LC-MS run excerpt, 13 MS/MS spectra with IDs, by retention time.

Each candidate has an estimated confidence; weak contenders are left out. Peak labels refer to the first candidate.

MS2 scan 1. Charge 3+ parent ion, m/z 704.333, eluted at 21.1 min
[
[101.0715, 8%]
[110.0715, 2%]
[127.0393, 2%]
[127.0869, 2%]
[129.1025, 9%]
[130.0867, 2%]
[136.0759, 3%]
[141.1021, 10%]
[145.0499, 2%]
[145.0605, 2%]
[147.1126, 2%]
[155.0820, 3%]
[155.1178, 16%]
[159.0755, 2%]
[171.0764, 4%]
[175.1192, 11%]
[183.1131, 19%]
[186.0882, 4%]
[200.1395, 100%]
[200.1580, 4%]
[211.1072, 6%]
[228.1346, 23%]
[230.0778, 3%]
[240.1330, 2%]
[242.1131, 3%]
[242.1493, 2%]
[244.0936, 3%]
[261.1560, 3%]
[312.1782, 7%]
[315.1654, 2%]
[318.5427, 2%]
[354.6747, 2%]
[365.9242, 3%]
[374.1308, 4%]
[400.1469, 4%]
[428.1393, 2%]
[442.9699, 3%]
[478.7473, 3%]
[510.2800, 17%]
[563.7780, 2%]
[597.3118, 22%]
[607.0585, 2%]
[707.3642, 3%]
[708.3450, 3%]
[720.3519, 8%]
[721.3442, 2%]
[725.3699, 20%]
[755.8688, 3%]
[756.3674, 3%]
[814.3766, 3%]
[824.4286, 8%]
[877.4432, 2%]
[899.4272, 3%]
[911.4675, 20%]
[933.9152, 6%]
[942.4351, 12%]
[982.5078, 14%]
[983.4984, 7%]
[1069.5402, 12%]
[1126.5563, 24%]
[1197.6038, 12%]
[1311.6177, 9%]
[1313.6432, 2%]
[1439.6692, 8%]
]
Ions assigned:
101.0715,Q immonium
110.0715,H immonium
145.0605,internal-SG
159.0755,internal-SA
175.1192,y1
186.0882,internal-AN
200.1395,a2
211.1072,b2-NH3
228.1346,b2
230.0778,internal-ND
244.0936,internal-DAG
312.1782,y2
315.1654,b3
354.6747,y6-NH3(2+)
374.1308,internal-SGND
510.2800,y4
563.7780,y11(2+)
597.3118,y5
707.3642,y6-H2O
708.3450,y6-NH3
720.3519,y15(2+)
725.3699,y6
755.8688,y16(2+)
756.3674,y16(2+) iso1
824.4286,y7
911.4675,y8
933.9152,y20-NH3(2+)
942.4351,y20(2+)
982.5078,y9
1069.5402,y10
1126.5563,y11
1197.6038,y12
Proposed peptide: NISGNDAGANAGSASVQSPTHR
Probability correct: 99%
Intensity explained: 72% | Order taken from the database: N1-I2, G4-D6, G8-N10, P19-T20

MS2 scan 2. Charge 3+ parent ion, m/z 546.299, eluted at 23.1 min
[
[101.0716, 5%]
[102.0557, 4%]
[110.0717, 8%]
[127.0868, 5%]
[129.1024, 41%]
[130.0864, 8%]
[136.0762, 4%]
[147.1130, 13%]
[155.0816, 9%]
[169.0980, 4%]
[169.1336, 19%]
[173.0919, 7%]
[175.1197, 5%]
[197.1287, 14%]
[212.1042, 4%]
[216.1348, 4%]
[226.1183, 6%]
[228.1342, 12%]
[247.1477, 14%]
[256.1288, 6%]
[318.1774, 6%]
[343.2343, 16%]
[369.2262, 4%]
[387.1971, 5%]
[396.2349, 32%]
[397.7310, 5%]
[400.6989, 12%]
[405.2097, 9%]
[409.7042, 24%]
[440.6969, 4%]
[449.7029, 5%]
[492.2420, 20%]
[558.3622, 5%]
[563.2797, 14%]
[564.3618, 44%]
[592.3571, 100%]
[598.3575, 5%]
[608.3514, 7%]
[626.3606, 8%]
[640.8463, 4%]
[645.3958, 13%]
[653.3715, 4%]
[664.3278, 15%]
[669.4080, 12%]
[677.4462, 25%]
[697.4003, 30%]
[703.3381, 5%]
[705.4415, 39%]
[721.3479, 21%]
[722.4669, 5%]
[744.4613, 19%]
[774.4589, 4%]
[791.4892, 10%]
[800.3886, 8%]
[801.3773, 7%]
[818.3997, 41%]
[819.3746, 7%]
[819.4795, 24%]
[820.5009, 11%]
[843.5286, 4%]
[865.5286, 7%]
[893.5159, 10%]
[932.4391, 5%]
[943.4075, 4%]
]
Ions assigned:
127.0868,internal-PG-CO
129.1024,y1-H2O
130.0864,y1-NH3
147.1130,y1
155.0816,internal-PG
169.0980,internal-PA
169.1336,internal-PV-CO
173.0919,internal-TA
197.1287,internal-PV
212.1042,internal-NP
228.1342,internal-IN
247.1477,b5(2+)
256.1288,internal-PGT
318.1774,y3
387.1971,y4-H2O
396.2349,b4
400.6989,y9-H2O(2+)
405.2097,y4
409.7042,y9(2+)
492.2420,y5
563.2797,y6
564.3618,a6
592.3571,b6
664.3278,y7
677.4462,a7
703.3381,y8-H2O
705.4415,b7
721.3479,y8
791.4892,a8
800.3886,y9-H2O
801.3773,y9-NH3
818.3997,y9
819.4795,b8
932.4391,y10
Proposed peptide: RPAAPVINPGTASSGNK
Probability correct: 99%
Intensity explained: 73% | Order taken from the database: R1-A4, G15-N16
Likely also present: AVRPTTAPVVSSKPVK, charge 3, m/z 546.33; its peaks: y3 343.2343, y5 558.3622, b6 626.3606, y6 645.3958, b7 697.4003, y7 744.4613, y8 843.5286, b9 893.5159

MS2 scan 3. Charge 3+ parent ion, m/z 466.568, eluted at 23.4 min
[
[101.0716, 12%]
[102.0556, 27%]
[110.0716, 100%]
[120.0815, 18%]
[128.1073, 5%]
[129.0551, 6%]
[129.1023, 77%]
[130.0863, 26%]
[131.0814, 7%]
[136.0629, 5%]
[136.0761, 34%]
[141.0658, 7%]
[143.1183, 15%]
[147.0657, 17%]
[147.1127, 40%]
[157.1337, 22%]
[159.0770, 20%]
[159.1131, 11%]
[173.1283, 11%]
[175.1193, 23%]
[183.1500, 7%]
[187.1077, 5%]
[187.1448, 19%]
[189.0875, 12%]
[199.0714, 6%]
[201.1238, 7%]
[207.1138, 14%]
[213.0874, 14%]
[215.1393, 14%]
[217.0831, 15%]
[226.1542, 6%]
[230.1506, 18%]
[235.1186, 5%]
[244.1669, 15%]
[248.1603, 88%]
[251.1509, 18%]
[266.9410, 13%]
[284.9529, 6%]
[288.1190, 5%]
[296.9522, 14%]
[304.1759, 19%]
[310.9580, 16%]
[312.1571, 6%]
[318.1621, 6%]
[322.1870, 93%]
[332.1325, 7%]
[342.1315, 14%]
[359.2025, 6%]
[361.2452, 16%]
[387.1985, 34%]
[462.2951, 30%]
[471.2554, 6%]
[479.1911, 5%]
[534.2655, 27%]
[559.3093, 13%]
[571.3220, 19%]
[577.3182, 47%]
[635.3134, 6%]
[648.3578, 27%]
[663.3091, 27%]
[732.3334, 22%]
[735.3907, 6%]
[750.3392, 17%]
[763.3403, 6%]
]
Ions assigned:
102.0556,E immonium
110.0716,H immonium
129.1023,y1-H2O
130.0863,y1-NH3
131.0814,internal-SA-CO
141.0658,internal-SA-H2O
147.1127,y1
157.1337,a2
159.0770,internal-SA
187.1448,internal-TI-CO
189.0875,internal-ES-CO
199.0714,internal-ES-H2O
213.0874,internal-PD
215.1393,internal-TI
217.0831,internal-ES
230.1506,y2-H2O
235.1186,internal-HP
248.1603,y2
251.1509,internal-LH
288.1190,internal-ESA
304.1759,b3-H2O
322.1870,b3
342.1315,internal-PDE
361.2452,y3
462.2951,y4
479.1911,internal-HPDE
534.2655,b5
559.3093,y5-H2O
577.3182,y5
635.3134,a6
648.3578,y6
663.3091,b6
732.3334,b7-H2O
735.3907,y7
750.3392,b7
Proposed peptide: ALHPDESADTITK
Probability correct: 99%
Intensity explained: 72% | Order taken from the database: A1-H3, P4-D5

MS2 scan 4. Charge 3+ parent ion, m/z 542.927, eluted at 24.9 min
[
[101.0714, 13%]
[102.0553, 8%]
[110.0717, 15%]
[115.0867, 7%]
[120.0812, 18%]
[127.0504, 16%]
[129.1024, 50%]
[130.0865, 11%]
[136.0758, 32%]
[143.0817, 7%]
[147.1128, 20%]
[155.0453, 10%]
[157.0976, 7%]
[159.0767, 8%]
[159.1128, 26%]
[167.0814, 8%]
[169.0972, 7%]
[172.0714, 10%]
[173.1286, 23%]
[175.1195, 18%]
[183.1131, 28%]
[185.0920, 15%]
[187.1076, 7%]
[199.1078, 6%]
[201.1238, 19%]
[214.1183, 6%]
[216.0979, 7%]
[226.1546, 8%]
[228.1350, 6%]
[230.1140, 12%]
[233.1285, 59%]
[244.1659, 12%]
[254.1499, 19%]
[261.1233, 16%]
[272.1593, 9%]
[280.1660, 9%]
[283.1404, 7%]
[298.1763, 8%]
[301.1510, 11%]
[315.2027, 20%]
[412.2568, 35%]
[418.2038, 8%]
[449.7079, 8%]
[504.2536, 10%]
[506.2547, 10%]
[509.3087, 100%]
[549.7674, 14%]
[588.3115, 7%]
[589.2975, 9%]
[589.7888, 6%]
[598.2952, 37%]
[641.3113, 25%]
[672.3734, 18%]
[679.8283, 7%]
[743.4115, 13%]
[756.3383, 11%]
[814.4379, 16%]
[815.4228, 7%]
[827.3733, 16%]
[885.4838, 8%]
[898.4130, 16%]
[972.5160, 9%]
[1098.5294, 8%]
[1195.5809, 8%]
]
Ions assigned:
101.0714,Q immonium
110.0717,H immonium
136.0758,Y immonium
155.0453,b2-NH3
172.0714,b2
175.1195,y1
254.1499,internal-SLA-H2O
272.1593,internal-SLA
280.1660,internal-PSL-H2O
298.1763,internal-PSL
449.7079,y8(2+)
504.2536,y4
506.2547,y9(2+)
549.7674,y10(2+)
598.2952,y11(2+)
641.3113,y5
679.8283,y12(2+)
756.3383,y6
827.3733,y7
898.4130,y8
1098.5294,y10
1195.5809,y11
Proposed peptide: GNPYPSLAADHSQNR
Probability correct: 99%
Intensity explained: 31% | Order taken from the database: G1-N2, S12-N14

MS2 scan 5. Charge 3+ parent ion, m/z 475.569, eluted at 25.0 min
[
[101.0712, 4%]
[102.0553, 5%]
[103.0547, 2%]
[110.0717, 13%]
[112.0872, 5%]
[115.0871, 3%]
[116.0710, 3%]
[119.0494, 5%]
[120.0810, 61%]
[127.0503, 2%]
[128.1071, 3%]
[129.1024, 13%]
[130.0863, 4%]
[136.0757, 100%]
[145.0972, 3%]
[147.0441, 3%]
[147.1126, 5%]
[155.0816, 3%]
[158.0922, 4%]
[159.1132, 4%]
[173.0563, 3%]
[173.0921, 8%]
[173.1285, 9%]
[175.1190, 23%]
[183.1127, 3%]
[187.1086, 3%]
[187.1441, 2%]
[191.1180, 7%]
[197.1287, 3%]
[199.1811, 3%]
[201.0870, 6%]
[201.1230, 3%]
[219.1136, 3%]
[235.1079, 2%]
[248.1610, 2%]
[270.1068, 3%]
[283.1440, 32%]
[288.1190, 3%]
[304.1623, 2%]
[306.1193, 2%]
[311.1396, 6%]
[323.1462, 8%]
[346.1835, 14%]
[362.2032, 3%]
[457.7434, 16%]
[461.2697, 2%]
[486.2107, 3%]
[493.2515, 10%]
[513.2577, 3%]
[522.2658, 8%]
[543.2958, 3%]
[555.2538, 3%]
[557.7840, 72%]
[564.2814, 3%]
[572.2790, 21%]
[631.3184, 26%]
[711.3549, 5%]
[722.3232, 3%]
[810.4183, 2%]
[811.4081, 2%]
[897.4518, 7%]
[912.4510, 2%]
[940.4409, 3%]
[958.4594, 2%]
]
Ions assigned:
102.0553,E immonium
112.0872,R-NH3 immonium
120.0810,F immonium
136.0757,Y immonium
155.0816,internal-PG
158.0922,y1-NH3
159.1132,internal-SV-CO
173.0921,internal-AE-CO
175.1190,y1
187.1086,internal-SV
191.1180,internal-FA-CO
201.0870,internal-AE
219.1136,internal-FA
270.1068,internal-AES-H2O
283.1440,a2
288.1190,internal-AES
304.1623,y2
311.1396,b2
457.7434,y8(2+)
513.2577,y9-H2O(2+)
522.2658,y9(2+)
555.2538,y5-NH3
557.7840,y10(2+)
572.2790,y5
631.3184,y11(2+)
711.3549,y6-NH3
810.4183,y7-NH3
897.4518,y8-NH3
Proposed peptide: YFAESVRPGNER
Probability correct: 99%
Intensity explained: 74% | Order taken from the database: S5-R7, P8-N10

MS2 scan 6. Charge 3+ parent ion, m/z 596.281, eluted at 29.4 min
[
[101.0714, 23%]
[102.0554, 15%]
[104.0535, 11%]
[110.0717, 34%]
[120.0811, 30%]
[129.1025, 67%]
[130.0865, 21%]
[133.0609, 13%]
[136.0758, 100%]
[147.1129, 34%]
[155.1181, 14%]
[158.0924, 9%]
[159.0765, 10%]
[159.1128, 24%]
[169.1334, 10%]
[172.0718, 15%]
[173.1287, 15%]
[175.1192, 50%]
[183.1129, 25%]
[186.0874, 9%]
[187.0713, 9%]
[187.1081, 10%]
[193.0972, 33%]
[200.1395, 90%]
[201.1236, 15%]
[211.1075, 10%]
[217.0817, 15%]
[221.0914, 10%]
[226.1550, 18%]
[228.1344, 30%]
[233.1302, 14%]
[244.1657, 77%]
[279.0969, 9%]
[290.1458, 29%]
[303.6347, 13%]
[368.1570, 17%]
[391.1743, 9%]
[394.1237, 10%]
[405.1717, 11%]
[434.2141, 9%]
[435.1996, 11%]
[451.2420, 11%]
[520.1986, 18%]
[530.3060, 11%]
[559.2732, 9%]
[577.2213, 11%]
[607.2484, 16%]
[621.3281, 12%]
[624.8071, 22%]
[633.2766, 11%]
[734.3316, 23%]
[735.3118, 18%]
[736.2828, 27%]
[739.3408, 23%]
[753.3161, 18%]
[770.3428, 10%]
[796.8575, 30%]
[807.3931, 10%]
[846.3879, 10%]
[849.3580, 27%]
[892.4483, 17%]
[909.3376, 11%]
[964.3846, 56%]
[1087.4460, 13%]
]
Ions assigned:
101.0714,a1
102.0554,E immonium
110.0717,H immonium
129.1025,y1-H2O
130.0865,y1-NH3
136.0758,Y immonium
147.1129,y1
226.1550,y2-H2O
244.1657,y2
303.6347,b6-H2O(2+)
368.1570,b7-H2O(2+)
391.1743,b4-NH3
394.1237,internal-DYD
607.2484,b6-NH3
621.3281,y5
735.3118,b7-H2O
736.2828,b7-NH3
753.3161,b7
807.3931,y7
Proposed peptide: QAAHTDEINADYDVPK
Probability correct: 90%
Intensity explained: 39% | Order taken from the database: Q1-E7, I8-N9, A10-D11, Y12-V14
Likely also present: NLDDTIDDDR, charge 2, m/z 596.26; its peaks: y1 175.1192, b2 228.1344, y2 290.1458, y3 405.1717, y4 520.1986, y6 734.3316, y7 849.3580, y8 964.3846

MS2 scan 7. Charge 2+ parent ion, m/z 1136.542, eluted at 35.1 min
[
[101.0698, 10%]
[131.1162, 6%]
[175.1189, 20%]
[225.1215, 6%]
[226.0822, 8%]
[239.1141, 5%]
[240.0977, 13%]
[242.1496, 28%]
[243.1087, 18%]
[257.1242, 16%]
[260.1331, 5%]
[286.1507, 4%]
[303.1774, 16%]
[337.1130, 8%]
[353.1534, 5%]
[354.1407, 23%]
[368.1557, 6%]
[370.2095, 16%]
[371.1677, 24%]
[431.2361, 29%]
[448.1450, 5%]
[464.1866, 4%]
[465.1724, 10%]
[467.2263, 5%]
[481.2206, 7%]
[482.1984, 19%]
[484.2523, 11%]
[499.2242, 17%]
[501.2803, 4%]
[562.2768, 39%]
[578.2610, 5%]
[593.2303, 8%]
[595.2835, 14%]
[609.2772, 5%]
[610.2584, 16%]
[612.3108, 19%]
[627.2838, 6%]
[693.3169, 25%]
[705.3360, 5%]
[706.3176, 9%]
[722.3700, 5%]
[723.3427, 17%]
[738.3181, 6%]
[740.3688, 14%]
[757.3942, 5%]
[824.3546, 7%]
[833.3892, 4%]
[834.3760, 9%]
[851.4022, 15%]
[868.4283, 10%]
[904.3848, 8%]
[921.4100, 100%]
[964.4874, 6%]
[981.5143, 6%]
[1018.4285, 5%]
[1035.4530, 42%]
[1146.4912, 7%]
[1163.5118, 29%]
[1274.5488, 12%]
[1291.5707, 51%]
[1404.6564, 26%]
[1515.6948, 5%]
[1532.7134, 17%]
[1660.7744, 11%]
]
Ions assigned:
101.0698,Q immonium
175.1189,y1
225.1215,b2-NH3
242.1496,b2
243.1087,internal-QN
257.1242,internal-QQ
286.1507,y2-NH3
303.1774,y2
370.2095,b3
371.1677,internal-QQN
431.2361,y3
467.2263,b4-NH3
484.2523,b4
499.2242,internal-QQNQ
562.2768,y4
595.2835,b5-NH3
612.3108,b5
693.3169,y5
723.3427,b6-NH3
740.3688,b6
824.3546,y6
851.4022,b7-NH3
868.4283,b7
904.3848,y7-NH3
921.4100,y7
964.4874,b8-NH3
981.5143,b8
1018.4285,y8-NH3
1035.4530,y8
1146.4912,y9-NH3
1163.5118,y9
1274.5488,y10-NH3
1291.5707,y10
1404.6564,y11
1515.6948,y12-NH3
1532.7134,y12
1660.7744,y13
Proposed peptide: IQQNQQQIQQNPMMMQQR
Probability correct: 99%
Intensity explained: 77% | Order taken from the database: I1-Q2

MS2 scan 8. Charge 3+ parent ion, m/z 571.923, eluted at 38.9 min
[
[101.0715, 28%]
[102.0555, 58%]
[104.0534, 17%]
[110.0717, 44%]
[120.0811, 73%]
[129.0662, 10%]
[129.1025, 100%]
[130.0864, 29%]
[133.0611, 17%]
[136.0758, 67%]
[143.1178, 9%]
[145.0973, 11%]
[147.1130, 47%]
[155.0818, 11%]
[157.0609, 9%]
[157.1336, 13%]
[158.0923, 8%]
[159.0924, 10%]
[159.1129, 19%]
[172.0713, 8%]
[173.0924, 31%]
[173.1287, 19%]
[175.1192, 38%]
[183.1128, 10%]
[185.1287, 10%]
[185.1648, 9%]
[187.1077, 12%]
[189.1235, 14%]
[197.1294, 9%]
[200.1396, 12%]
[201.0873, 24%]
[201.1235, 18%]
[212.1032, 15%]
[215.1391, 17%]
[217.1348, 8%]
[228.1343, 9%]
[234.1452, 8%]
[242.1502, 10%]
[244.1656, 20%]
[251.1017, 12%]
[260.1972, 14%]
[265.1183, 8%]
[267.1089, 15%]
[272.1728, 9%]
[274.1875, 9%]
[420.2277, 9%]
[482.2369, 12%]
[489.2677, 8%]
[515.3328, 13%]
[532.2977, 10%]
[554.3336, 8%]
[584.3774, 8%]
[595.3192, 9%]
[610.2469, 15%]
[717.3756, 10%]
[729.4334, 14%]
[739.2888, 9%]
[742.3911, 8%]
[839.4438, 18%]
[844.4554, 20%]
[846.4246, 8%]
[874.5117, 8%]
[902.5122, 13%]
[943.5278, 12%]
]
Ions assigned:
102.0555,E immonium
110.0717,H immonium
129.1025,y1-H2O
130.0864,y1-NH3
147.1130,y1
260.1972,y2
267.1089,b2
489.2677,y4
610.2469,b5
717.3756,y6
739.2888,b6
846.4246,y7
Proposed peptide: HELDDEEEDLNDLK
Probability correct: 99%
Intensity explained: 31% | Order taken from the database: H1-E2, L3-D5, D9-L10, N11-D12

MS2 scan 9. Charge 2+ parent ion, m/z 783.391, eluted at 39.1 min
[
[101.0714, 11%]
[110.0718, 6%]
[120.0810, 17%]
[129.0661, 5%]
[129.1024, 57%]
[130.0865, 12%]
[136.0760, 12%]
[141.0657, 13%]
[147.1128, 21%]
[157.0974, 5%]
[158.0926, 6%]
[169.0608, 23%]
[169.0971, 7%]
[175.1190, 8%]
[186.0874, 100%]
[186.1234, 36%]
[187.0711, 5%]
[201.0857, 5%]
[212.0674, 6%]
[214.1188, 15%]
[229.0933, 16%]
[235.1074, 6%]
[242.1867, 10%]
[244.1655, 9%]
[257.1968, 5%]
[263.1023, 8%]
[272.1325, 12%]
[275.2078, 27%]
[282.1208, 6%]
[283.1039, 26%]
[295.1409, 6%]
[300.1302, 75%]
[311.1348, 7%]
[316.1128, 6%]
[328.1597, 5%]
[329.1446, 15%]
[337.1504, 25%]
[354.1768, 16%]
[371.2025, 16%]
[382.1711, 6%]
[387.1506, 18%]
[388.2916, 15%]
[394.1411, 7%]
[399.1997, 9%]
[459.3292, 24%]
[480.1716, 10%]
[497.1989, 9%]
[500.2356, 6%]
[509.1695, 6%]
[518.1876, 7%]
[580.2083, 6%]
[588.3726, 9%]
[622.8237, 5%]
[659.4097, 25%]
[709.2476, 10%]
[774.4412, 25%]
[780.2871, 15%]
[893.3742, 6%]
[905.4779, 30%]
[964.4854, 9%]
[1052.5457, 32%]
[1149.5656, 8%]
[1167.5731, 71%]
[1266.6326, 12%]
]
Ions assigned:
120.0810,F immonium
129.1024,y1-H2O
130.0865,y1-NH3
147.1128,y1
158.0926,a2
169.0608,b2-NH3
186.0874,b2
186.1234,internal-NV-CO
187.0711,internal-DA
201.0857,internal-AE
214.1188,internal-NV
229.0933,internal-NN
235.1074,internal-DF-CO
242.1867,internal-LK
257.1968,y2-H2O
263.1023,internal-DF
272.1325,a3
275.2078,y2
282.1208,b3-H2O
283.1039,b3-NH3
300.1302,b3
316.1128,internal-DAE
328.1597,internal-NNV
329.1446,internal-NVD
371.2025,a4
382.1711,b4-NH3
387.1506,internal-DAEA
388.2916,y3
394.1411,internal-DFM
399.1997,b4
459.3292,y4
497.1989,b5-NH3
509.1695,internal-DFMD
588.3726,y5
659.4097,y6
774.4412,y7
905.4779,y8
1052.5457,y9
1149.5656,y10-H2O
1167.5731,y10
1266.6326,y11
Proposed peptide: ANNVDFMDAEALKK
Probability correct: 99%
Intensity explained: 80% | Order taken from the database: A1-N2

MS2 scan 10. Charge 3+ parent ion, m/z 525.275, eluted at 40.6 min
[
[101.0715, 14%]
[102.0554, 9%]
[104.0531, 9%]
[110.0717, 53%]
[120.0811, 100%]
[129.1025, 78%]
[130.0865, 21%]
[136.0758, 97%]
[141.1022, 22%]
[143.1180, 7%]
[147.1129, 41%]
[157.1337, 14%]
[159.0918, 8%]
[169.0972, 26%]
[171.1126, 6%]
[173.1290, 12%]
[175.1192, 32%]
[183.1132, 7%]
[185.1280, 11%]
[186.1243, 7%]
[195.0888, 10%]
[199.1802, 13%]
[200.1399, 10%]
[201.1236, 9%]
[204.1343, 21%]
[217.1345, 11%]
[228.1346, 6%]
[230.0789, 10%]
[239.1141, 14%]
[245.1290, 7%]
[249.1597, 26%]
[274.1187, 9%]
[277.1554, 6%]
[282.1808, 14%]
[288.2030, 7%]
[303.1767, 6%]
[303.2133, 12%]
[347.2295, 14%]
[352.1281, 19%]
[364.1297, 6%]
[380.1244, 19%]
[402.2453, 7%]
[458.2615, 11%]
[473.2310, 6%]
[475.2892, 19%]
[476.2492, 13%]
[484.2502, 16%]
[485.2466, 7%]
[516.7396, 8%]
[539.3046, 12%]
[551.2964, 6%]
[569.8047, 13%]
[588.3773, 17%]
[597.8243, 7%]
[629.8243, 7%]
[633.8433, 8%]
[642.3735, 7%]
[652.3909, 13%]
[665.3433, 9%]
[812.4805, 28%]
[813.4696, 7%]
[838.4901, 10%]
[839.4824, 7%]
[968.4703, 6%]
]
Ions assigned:
101.0715,Q immonium
102.0554,E immonium
104.0531,M immonium
110.0717,H immonium
120.0811,F immonium
129.1025,y1-H2O
130.0865,y1-NH3
147.1129,y1
186.1243,y2-H2O
204.1343,y2
217.1345,a2
245.1290,b2
282.1808,internal-PAL
473.2310,y8(2+)
476.2492,y13(3+)
516.7396,y9(2+)
551.2964,y5
597.8243,y11-CH4SO(2+)
629.8243,y11(2+)
665.3433,y12(2+)
Proposed peptide: FPALLSHQESM[+15.9949]IGK
Probability correct: 99%
Intensity explained: 41% | Order taken from the database: H7-E9, S10-I12

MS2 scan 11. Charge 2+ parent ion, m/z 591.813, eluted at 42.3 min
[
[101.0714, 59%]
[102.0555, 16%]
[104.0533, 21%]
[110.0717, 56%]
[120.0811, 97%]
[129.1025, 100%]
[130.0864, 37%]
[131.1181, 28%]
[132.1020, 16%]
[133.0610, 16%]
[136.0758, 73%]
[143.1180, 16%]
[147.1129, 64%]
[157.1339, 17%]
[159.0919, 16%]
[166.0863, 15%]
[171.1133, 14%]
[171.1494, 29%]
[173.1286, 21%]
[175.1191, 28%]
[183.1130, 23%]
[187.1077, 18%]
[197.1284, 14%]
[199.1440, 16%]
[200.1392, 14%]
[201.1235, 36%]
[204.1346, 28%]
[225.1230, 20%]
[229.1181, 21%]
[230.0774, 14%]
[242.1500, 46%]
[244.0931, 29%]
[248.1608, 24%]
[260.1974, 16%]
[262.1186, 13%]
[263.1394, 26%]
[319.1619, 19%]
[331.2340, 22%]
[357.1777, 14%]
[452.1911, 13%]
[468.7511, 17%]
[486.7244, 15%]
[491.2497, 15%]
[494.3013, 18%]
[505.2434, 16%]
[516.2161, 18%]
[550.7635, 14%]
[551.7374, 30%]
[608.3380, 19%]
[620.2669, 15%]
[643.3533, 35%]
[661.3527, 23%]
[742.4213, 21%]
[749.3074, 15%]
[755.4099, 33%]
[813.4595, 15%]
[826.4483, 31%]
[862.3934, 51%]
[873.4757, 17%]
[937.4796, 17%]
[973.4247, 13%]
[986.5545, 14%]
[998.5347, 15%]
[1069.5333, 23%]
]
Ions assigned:
101.0714,Q immonium
120.0811,F immonium
129.1025,y1-H2O
130.0864,y1-NH3
136.0758,Y immonium
147.1129,y1
201.1235,a2
229.1181,b2
260.1974,y2
331.2340,y3
357.1777,b3
494.3013,y4
608.3380,y5
755.4099,y6
826.4483,y7
937.4796,y8-NH3
1069.5333,y9
Proposed peptide: IDQAFNYALK
Probability correct: 99%
Intensity explained: 41% | Order taken from the database: none

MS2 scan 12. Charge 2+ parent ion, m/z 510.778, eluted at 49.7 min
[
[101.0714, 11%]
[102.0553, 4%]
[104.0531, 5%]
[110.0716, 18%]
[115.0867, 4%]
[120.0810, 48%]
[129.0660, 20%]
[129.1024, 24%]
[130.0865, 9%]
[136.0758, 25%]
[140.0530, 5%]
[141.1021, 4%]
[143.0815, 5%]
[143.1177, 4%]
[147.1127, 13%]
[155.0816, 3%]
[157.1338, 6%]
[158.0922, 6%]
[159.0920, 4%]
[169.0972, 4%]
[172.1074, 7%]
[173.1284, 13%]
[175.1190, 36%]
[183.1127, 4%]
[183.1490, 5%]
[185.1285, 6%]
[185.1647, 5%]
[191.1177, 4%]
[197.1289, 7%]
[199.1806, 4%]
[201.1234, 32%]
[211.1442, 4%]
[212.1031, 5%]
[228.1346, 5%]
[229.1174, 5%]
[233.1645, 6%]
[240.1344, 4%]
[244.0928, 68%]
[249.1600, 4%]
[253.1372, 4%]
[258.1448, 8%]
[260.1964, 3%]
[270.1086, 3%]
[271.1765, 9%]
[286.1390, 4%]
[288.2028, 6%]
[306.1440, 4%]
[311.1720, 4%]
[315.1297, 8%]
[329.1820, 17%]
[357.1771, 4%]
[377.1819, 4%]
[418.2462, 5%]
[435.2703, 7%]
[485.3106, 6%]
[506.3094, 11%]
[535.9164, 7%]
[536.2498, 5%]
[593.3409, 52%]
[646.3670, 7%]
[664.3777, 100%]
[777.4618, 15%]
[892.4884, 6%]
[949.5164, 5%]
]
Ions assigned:
101.0714,a2
120.0810,F immonium
129.0660,b2
157.1338,internal-IA-CO
158.0922,y1-NH3
175.1190,y1
185.1285,internal-IA
201.1234,internal-DI-CO
229.1174,internal-DI
244.0928,b3
271.1765,y2-NH3
286.1390,internal-GDI
288.2028,y2
306.1440,internal-SAF
329.1820,a4
357.1771,b4
377.1819,internal-ASAF
418.2462,y3-NH3
435.2703,y3
506.3094,y4
593.3409,y5
646.3670,y6-H2O
664.3777,y6
777.4618,y7
892.4884,y8
949.5164,y9
Proposed peptide: AGDIASAFLR
Probability correct: 99%
Intensity explained: 66% | Order taken from the database: none

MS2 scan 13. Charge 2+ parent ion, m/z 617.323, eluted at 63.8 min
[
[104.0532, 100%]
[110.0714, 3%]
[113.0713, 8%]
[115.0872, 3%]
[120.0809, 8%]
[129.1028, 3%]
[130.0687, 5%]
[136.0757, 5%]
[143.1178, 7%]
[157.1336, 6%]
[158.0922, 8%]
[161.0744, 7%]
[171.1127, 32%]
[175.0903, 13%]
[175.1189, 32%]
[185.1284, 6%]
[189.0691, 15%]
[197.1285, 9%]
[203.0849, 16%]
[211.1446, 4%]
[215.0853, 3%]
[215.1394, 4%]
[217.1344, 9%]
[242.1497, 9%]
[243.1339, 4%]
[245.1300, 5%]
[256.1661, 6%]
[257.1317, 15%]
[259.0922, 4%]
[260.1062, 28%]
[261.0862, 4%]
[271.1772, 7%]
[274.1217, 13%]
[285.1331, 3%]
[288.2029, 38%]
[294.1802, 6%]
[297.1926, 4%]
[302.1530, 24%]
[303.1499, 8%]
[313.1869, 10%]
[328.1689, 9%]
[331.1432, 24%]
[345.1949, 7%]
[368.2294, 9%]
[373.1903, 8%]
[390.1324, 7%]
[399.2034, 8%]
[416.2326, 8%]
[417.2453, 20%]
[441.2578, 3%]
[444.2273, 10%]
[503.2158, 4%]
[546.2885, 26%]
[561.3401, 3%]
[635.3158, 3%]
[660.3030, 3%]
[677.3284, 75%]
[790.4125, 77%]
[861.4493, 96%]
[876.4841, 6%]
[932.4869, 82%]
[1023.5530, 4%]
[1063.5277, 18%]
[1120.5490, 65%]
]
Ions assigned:
104.0532,M immonium
143.1178,a2
157.1336,internal-AL-CO
158.0922,y1-NH3
161.0744,internal-GM-CO
171.1127,b2
175.0903,internal-MA-CO
175.1189,y1
185.1284,internal-AL
189.0691,internal-GM
203.0849,internal-MA
215.1394,internal-EL-CO
243.1339,internal-EL
245.1300,internal-LM
256.1661,internal-AAL
259.0922,internal-EE
260.1062,internal-GMA
271.1772,y2-NH3
274.1217,internal-MAA
288.2029,y2
302.1530,b3
331.1432,internal-GMAA
345.1949,a4
373.1903,b4
390.1324,internal-MEE
416.2326,a5
417.2453,y3
444.2273,b5
503.2158,internal-LMEE
546.2885,y4
660.3030,y5-NH3
677.3284,y5
790.4125,y6
861.4493,y7
932.4869,y8
1063.5277,y9
1120.5490,y10
Proposed peptide: IGMAALMEELR
Probability correct: 99%
Intensity explained: 85% | Order taken from the database: none

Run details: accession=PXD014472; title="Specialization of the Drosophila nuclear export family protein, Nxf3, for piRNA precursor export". The specimen is from Drosophila melanogaster. Experimental condition: strain: w1118; material: ovary; genotype: wild type (control); time: 3-5 days old; treatment: Nxf3 immunoprecipitation; extract: anti-Nxf3 immunoprecipitate, on-bead trypsin digest. The sample was digested using trypsin. For these measurements the instrument was Q Exactive HF and fragmentation was done by HCD.